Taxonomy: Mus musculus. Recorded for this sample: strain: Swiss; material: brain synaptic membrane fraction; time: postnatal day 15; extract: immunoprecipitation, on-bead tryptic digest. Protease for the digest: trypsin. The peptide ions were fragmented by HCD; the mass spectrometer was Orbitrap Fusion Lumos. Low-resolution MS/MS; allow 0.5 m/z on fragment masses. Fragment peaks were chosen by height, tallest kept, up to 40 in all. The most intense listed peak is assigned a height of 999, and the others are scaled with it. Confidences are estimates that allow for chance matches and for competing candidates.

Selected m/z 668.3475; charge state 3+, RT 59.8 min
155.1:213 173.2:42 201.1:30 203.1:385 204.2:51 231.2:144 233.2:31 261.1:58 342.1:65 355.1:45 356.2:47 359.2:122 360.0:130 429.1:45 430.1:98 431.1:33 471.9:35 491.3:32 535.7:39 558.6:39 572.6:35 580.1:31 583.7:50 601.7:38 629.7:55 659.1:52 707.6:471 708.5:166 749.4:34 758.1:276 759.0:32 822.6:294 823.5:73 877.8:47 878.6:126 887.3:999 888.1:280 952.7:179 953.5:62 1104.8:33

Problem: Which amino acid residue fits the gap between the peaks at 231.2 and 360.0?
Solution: The peaks are 128.8 apart, matching glutamate (E) with residue mass 129.0.

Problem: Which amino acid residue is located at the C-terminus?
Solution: R (arginine).

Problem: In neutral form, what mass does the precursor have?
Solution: Evaluating 3 × (m/z − 1.00728) gives 2002.021 Da.

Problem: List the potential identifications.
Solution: VMEETPSILRVPYEPSR (99%)

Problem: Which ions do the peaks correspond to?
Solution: y3 (359.2), y12²⁺ (707.6), y14²⁺ (822.6), y16²⁺ (952.7), b2 (231.2), b3 (360.0), a2 (203.1), y13²⁺ or b13²⁺ (758.1), b8 or y15²⁺ (887.3)

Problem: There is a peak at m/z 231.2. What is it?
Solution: It is b2 at m/z 231.2: the first 2 residues (VM), charge 1+.

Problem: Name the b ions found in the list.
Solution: b2 and b3.

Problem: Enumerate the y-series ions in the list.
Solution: y3, y12, y14 and y16.